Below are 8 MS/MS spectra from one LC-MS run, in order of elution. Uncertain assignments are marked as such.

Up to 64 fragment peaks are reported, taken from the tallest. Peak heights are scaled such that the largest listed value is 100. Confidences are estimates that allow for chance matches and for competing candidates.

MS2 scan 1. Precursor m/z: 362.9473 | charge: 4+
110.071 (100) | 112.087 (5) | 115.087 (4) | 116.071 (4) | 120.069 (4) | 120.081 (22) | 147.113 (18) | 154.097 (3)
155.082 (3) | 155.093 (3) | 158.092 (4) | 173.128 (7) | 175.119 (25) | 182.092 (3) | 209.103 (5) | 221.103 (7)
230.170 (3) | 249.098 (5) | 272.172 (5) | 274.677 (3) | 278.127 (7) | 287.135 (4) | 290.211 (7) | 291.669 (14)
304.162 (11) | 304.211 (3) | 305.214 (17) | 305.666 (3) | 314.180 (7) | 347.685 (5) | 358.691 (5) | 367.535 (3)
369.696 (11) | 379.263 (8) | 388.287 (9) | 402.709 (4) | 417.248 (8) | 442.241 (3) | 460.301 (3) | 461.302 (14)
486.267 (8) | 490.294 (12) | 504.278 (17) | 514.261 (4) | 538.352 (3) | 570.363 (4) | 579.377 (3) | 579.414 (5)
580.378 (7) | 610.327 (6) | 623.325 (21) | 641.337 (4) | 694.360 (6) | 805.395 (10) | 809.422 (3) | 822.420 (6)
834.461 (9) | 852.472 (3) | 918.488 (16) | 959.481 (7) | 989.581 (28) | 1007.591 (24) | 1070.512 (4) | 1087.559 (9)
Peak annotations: -
Assignment: no confident match

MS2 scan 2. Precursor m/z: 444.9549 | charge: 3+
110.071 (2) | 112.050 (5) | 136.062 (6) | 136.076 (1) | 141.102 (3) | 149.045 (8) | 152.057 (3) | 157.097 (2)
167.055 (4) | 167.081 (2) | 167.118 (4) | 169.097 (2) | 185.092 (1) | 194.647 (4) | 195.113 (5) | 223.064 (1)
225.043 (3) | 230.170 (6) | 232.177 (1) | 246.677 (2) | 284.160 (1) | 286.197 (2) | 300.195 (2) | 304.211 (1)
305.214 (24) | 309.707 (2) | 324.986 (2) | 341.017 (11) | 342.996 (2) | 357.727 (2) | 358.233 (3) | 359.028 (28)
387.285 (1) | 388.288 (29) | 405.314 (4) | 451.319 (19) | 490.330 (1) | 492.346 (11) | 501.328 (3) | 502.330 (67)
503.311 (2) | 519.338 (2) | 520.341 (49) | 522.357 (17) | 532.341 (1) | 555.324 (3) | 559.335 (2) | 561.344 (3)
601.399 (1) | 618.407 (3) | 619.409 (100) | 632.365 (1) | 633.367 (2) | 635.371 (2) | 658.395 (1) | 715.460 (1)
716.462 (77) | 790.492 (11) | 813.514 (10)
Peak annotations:
y1 +K[TMTpro]: 451.32
y2 +A: 522.36
y3 +P: 619.41
y4 +P: 716.46
y5 +P: 813.51
b2 +[TMTpro]-KS: 520.34
b4++ +PP: 357.73
y3-H2O: 601.40
b2-H2O: 502.33
b2-NH3: 503.31
b3-H2O++: 300.20
a1: 405.31
a2: 492.35
int PA-CO: 141.10
int SP-CO: 157.10
int SP-H2O: 167.08
int PP-CO: 167.12
int PA: 169.10
int SP: 185.09
int PP: 195.11
whole tag: 305.21
Assignment: [TMTpro]-KSPPPAK[TMTpro] (prob. 0.60); or K[TMTpro]SPPPAK[TMTpro] (prob. 0.30)

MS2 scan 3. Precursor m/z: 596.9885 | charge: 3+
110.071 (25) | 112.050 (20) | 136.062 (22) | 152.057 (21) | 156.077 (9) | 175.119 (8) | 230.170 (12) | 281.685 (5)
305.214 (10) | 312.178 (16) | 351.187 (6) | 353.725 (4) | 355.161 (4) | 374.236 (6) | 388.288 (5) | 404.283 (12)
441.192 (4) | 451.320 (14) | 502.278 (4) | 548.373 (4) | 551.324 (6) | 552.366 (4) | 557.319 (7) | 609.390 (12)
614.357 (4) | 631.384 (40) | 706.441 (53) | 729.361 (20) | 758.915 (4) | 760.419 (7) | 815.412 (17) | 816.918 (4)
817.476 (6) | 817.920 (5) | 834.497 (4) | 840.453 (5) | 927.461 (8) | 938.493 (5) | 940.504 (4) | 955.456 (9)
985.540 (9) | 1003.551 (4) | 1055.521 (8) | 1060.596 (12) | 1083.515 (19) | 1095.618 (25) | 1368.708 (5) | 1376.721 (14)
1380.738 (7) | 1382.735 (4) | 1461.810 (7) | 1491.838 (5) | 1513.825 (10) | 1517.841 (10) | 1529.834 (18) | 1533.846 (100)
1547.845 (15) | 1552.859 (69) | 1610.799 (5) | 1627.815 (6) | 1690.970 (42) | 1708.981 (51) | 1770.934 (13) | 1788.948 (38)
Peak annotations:
y1 +K[TMTpro]: 451.32
y2 +T: 552.37
y3 +G: 609.39
y4 +P: 706.44
y4++: 353.73
y5 +Q: 834.50
y7 +PE: 1060.60
b2++ +[TMTpro]-TR: 281.69
b3 +S[Phospho]: 729.36
b5 +PE: 955.46
b6 +Q: 1083.52
y5-NH3: 817.48
b3-H3PO4: 631.38
b6-H3PO4: 985.54
a5: 927.46
a6: 1055.52
p: 1788.95
int PEQ: 355.16
whole tag: 305.21
Assignment: [TMTpro]-TRS[Phospho]PEQPGTK[TMTpro] (prob. 0.98)
Mass error: +0.5 ppm
Explained intensity: 30%
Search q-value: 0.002
Order taken from the database: T1-R2, P4-E5

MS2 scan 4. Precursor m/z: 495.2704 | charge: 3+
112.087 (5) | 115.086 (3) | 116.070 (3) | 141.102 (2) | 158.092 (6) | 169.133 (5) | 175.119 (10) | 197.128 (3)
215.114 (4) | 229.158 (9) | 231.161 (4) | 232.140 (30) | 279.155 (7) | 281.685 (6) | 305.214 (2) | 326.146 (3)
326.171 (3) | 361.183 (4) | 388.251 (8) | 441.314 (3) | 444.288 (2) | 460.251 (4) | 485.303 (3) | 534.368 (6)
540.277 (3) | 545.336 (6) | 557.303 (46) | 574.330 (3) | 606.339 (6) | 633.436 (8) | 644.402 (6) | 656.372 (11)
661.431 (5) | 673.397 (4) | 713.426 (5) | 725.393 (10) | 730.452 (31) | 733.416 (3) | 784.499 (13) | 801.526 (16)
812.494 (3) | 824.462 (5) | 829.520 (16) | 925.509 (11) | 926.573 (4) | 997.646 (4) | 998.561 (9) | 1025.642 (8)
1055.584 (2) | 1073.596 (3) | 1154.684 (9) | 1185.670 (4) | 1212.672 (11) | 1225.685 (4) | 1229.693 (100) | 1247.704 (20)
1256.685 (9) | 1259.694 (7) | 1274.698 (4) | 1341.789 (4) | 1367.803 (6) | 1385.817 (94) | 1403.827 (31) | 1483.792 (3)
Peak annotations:
y1 +R: 175.12
y2 +G: 232.14
y3 +E: 361.18
y4 +V: 460.25
y5 +P: 557.30
y5++: 279.16
y6 +V: 656.37
b1++ +[TMTpro]-R: 231.16
b2++ +T: 281.69
b3 +V: 661.43
y1-NH3: 158.09
y2-NH3: 215.11
y5-NH3: 540.28
y7-H3PO4: 725.39
y8-H3PO4: 824.46
y9-H3PO4: 925.51
b2-NH3: 545.34
b3-NH3: 644.40
b4-H3PO4: 730.45
b5-H3PO4: 829.52
b6-H3PO4: 926.57
b7-H3PO4: 1025.64
b8-H3PO4: 1154.68
a2: 534.37
a3: 633.44
p: 1483.79
int PVE: 326.17
immonium R-NH3: 112.09
whole tag: 305.21
Assignment: [TMTpro]-RTVS[Phospho]VPVEGR (prob. 0.99)
Mass error: +0.9 ppm
Explained intensity: 40%
Order taken from the database: none

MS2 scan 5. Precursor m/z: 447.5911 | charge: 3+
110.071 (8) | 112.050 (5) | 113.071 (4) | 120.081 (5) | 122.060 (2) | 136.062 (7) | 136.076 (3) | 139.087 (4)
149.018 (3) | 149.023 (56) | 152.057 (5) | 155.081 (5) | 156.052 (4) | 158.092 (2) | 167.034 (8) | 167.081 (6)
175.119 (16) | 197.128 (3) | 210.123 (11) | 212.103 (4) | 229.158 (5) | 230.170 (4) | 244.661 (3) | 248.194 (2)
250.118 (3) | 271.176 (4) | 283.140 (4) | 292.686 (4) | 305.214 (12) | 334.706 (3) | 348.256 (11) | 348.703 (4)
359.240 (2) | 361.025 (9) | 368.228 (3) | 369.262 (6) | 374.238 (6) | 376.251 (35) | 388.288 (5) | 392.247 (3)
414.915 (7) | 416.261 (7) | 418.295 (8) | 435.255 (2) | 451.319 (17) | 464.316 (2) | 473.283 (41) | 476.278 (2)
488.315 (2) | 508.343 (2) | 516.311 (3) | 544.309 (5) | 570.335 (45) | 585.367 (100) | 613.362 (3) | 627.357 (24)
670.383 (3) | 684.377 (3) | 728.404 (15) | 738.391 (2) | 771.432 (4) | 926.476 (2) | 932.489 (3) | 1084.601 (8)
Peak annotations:
y1 +R: 175.12
y3 +AL: 359.24
y4 +G: 416.26
y5 +G: 473.28
y6 +P: 570.34
y7 +G: 627.36
y8 +T: 728.40
b1 +[TMTpro]-A: 376.25
b3 +AS[Dehydrated]: 516.31
b4 +P: 613.36
b6 +TG: 771.43
y1-NH3: 158.09
y2-NH3: 271.18
a1: 348.26
a3: 488.32
a4: 585.37
int GPG: 212.10
int PGGA: 283.14
whole tag: 305.21
Assignment: [TMTpro]-AAS[Dehydrated]PTGPGGALR (prob. 0.85)
Mass error: -1.4 ppm
Explained intensity: 55%
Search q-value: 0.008
Order taken from the database: A2-S3, A10-L11

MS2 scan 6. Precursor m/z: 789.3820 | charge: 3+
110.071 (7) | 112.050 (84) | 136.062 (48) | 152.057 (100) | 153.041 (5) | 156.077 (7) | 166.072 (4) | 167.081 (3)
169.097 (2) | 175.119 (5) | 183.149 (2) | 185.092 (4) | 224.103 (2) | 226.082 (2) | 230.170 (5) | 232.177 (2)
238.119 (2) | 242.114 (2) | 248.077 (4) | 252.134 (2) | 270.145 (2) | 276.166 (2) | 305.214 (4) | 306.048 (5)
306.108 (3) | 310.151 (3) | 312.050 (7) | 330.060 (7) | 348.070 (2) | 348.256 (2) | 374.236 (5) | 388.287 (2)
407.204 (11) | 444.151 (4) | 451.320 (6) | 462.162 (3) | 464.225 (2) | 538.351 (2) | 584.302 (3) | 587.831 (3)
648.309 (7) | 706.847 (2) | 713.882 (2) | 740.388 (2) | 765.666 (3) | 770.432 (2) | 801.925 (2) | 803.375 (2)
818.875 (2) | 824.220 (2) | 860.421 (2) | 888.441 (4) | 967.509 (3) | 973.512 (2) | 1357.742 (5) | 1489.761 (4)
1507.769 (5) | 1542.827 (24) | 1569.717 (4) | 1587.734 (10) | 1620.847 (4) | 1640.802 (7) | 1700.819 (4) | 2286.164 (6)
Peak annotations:
y1 +H: 156.08
y3 +PG: 310.15
y4 +P: 407.20
y5 +G: 464.23
y7 +PS: 648.31
b12++: 803.38
b12-H3PO4: 1507.77
b12-H2O: 1587.73
b13-H3PO4: 1620.85
b13-H2O: 1700.82
immonium H: 110.07
whole tag: 305.21
Assignment: [TMTpro]-SRTLSQSSES[Phospho]GTLPSGPPGH (prob. 0.35); or [TMTpro]-SRTLSQSS[Phospho]ESGTLPSGPPGH (prob. 0.20); or [TMTpro]-SRTLSQS[Phospho]SESGTLPSGPPGH (prob. 0.15); or [TMTpro]-SRTLS[Phospho]QSSESGTLPSGPPGH (prob. 0.05)

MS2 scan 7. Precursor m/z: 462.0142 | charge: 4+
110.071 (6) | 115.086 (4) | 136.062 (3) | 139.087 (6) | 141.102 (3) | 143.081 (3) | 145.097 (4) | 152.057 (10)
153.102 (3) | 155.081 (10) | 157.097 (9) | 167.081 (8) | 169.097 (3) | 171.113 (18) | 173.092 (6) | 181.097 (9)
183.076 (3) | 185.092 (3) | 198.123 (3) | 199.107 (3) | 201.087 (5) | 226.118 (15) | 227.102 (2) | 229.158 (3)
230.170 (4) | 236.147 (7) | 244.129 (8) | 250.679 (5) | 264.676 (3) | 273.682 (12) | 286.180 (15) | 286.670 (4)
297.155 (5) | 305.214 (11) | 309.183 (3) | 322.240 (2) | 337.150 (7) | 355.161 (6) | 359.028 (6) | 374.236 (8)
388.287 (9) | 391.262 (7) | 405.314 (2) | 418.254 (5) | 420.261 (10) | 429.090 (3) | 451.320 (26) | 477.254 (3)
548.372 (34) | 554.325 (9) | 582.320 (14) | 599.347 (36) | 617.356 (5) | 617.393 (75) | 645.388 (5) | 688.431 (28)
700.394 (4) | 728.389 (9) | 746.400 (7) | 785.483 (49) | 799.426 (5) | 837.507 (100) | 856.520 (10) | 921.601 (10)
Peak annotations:
y1 +K[TMTpro]: 451.32
y2 +P: 548.37
y3 +S[Dehydrated]: 617.39
y4 +A: 688.43
y5 +P: 785.48
y6 +A: 856.52
b3 +[TMTpro]-NPT: 617.36
b4 +E: 746.40
b3-H2O: 599.35
b4-H2O: 728.39
b5-H2O: 799.43
a1: 391.26
int AA-CO: 115.09
int S[Dehydrated]P-CO: 139.09
int AP-CO: 141.10
int AA: 143.08
int AT-CO: 145.10
int AT-H2O: 155.08
int S[Dehydrated]P: 167.08
int AP: 169.10
int PT-CO: 171.11
int AT: 173.09
int PT-H2O: 181.10
int EA-H2O: 183.08
int PT: 199.11
int EA: 201.09
int AAT-H2O: 226.12
int AAT: 244.13
whole tag: 305.21
Assignment: [TMTpro]-NPTEAATAPAS[Dehydrated]PK[TMTpro] (prob. 0.90)
Mass error: -0.7 ppm
Explained intensity: 57%
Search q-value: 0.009
Order taken from the database: N1-T3, A5-T7

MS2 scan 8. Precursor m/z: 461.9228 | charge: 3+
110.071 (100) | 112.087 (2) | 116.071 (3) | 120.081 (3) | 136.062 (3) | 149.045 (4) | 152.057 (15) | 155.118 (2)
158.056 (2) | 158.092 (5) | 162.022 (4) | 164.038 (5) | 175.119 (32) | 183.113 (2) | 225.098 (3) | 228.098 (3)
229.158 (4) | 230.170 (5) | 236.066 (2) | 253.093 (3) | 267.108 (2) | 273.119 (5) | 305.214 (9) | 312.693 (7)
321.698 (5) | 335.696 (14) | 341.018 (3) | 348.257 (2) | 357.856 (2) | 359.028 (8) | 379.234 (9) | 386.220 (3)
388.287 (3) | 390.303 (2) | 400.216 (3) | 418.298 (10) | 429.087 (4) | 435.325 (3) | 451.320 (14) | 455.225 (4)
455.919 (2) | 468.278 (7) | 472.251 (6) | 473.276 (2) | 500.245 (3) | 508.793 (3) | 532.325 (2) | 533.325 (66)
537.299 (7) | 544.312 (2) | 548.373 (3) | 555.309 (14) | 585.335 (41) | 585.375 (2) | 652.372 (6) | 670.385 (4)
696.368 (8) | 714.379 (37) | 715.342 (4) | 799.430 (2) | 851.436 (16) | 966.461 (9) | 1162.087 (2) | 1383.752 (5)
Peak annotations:
y1 +R: 175.12
y4 +S[Dehydrated]LD: 472.25
y5 +L: 585.34
y6 +E: 714.38
y7 +H: 851.44
y8 +D: 966.46
b1 +[TMTpro]-L: 418.30
b2 +D: 533.33
b3 +H: 670.39
b3++: 335.70
b4 +E: 799.43
b4++: 400.22
y1-NH3: 158.09
y2-NH3: 273.12
y4-NH3: 455.23
y6-H2O: 696.37
b3-H2O: 652.37
a1: 390.30
p-H2O+++: 455.92
p: 1383.75
int LS[Dehydrated]-CO: 155.12
int LS[Dehydrated]: 183.11
int DH-CO: 225.10
int DH: 253.09
int HE: 267.11
immonium H: 110.07
immonium R-NH3: 112.09
whole tag: 305.21
Assignment: [TMTpro]-LDHELS[Dehydrated]LDR (prob. 0.85)
Mass error: -0.9 ppm
Explained intensity: 71%
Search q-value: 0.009
Order taken from the database: S6-D8

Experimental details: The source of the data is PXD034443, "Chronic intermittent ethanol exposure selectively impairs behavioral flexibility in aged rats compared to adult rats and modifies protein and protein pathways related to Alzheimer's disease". The sample was taken from Rattus norvegicus. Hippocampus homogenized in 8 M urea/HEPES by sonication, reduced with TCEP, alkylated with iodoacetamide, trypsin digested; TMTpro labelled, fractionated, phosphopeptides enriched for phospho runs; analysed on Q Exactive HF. Sample details: material: hippocampus; time: young adult (8 weeks old at start); extract: phosphopeptide enrichment; tmt mix: ethanol gavage and water gavage rats; fraction: 10. Digest: trypsin. The instrument used was Q Exactive HF.